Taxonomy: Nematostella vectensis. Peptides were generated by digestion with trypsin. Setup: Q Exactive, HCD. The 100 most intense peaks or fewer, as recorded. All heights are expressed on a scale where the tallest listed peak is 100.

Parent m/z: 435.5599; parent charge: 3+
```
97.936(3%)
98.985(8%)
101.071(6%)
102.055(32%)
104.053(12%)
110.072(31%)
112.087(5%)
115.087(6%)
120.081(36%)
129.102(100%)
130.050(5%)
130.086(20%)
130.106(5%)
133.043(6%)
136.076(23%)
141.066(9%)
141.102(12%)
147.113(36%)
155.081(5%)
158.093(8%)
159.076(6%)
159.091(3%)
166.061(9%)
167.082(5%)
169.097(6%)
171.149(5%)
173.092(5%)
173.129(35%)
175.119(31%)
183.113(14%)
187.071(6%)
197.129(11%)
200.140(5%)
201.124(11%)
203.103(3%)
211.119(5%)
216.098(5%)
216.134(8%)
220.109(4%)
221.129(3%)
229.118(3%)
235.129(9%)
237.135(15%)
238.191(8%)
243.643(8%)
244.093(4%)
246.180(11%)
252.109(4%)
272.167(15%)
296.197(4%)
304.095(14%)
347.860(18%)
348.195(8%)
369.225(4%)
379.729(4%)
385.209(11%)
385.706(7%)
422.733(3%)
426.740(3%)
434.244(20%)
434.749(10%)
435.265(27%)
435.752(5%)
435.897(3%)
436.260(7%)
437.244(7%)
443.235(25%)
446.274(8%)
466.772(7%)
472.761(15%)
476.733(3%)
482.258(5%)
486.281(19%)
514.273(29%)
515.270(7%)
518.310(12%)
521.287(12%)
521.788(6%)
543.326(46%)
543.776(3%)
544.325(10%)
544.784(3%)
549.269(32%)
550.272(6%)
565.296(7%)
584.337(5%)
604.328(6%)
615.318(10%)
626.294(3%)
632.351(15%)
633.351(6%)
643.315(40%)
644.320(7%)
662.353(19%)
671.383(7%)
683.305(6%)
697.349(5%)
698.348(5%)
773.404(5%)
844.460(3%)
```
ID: ARTNAEIDGMVK
How sure: 0.99
Modifications: none
Molecular formula: C53H93N17O19S
Theoretical neutral mass: 1303.6554 Da
Precursor error: +1.9 ppm
Matched intensity: 36%
Source protein: Dihydrolipoyl dehydrogenase (NEMVEDRAFT_v1g177276, A7RFT6)
Taxon: Nematostella vectensis
Neutral mass: 1303.658 Da
Order not fixed by the main ion series: A1-N4, D8-M10
Fragment annotation: {"129.102": "y(1)-18", "643.315": "b(6)", "147.113": "y(1)", "102.055": "imm E", "549.269": "y(5)", "514.273": "b(5)", "443.235": "b(4)", "130.086": "y(1)-17", "486.281": "a(5)", "662.353": "y(6)", "304.095": "int DGM", "104.053": "imm M", "246.180": "y(2)", "615.318": "a(6)", "644.320": "b(6) M+1", "550.272": "y(5) M+1", "211.119": "b(2)-17", "130.106": "y(1)-18 M+1", "112.087": "imm R-17", "626.294": "b(6)-17"}